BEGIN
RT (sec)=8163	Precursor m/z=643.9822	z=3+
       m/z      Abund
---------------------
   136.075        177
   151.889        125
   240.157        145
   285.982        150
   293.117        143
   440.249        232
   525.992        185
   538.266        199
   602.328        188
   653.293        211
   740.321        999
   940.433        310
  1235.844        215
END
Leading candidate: QLLC[Carbamidomethyl]TVFQSLSDFESR (confidence 0.90)
PTMs: carbamidomethylation on C4 | Elemental formula: C84H132N22O28S | Monoisotopic mass: 1928.9302 Da | Error: -2.8 ppm | Bond coverage: 4 of 15 | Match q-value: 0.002 | Protein: UTP20 small subunit processome component (Utp20, E9QK83) | Position in protein: 1408-1423 | Neutral mass: 1928.925 Da
Peak annotations: 538.266 [y4+], 653.293 [y5+], 740.321 [y6+], 940.433 [y8+]

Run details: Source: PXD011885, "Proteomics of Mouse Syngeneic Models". The sample was prepared from Mus musculus. Recorded for this sample: strain: MC38; tumor type: colorectal cancer; extract: membrane-enriched fraction. Proteins were proteolysed with trypsin. Peptides were fragmented with HCD and the spectra were recorded on Q Exactive.